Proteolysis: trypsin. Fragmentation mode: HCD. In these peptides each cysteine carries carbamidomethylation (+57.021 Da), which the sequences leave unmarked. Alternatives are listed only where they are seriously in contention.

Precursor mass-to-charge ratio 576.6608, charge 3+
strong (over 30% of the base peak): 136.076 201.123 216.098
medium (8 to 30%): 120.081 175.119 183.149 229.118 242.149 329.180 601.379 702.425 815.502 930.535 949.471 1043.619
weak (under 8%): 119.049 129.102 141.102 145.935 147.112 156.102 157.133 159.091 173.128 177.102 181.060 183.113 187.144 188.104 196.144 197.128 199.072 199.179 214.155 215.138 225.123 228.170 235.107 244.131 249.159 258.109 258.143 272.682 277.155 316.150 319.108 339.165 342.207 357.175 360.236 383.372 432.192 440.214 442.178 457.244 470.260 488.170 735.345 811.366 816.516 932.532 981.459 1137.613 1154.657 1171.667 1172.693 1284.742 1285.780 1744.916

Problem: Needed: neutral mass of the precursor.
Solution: By the relation M = (m/z − 1.00728) × 3, M is 1726.961 Da.

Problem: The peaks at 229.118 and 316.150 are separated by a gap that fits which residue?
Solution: The gap amounts to 87.032; the matching residue is serine (S) at residue mass 87.032.

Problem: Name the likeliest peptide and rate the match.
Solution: DISQLQIDLTGALGKR
Reliability: secure

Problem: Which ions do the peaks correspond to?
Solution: 175.119 y(1), 360.236 y(3), 272.682 y(5)²⁺, 601.379 y(6), 702.425 y(7), 815.502 y(8), 930.535 y(9), 1043.619 y(10), 1171.667 y(11), 229.118 b(2), 316.150 b(3), 1154.657 y(11)-NH3, 201.123 a(2), 187.144 internal-LT-CO, 188.104 internal-SQ-CO, 197.128 internal-LT-H2O, 214.155 internal-QL-CO, 215.138 internal-LT, 216.098 internal-SQ, 242.149 internal-QL, 329.180 internal-ISQ, 357.175 internal-QID, 470.260 internal-LQID

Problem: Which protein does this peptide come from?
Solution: Tetratricopeptide repeat protein 27 (TTC27, Q6P3X3), residues 259 to 274.

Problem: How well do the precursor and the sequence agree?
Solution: +1.6 ppm, based on a calculated m/z of 576.6599.